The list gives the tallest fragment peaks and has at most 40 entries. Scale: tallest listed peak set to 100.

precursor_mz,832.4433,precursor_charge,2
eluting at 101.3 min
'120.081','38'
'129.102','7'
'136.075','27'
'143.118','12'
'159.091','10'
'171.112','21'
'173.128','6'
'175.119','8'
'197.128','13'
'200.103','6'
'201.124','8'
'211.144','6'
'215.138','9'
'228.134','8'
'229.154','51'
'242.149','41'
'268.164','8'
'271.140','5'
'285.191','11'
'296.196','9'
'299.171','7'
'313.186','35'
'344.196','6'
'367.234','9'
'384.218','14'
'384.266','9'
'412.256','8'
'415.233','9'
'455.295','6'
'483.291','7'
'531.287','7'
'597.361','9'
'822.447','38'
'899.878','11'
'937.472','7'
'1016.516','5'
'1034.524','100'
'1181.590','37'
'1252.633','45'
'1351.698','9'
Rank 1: GLAAVAFPDGAFVSVSR, 99%
Modified residues: none
Formula: C76H118N20O22
Calculated mass: 1662.8730 Da
Mass error: -0.5 ppm
Bonds covered: 9 of 16
Ions assigned: immonium F 120.081, a2 143.118, b2 171.112, y1 175.119, b3 242.149, a4 285.191, b4 313.186, y3-NH3 344.196, b5 412.256, int VAFP 415.233, a6 455.295, b6 483.291, y8 822.447, y9 937.472, y10-H2O 1016.516, y10 1034.524, y11 1181.590, y12 1252.633, y13 1351.698

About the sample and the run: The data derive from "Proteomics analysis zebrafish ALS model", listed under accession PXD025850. Organism: Danio rerio. Larvae lysed, TCA/acetone precipitation, urea, DTT reduction, iodoacetamide alkylation, trypsin digestion, C18 ZipTip cleanup; Easy-nLC II nanoLC on C18 column coupled to Q Exactive, data-dependent top17, 140 min gradient. Conditions of this sample: material: whole larvae; time: 6 days post fertilization. The peptides come from proteins digested with trypsin. MS used: Q Exactive.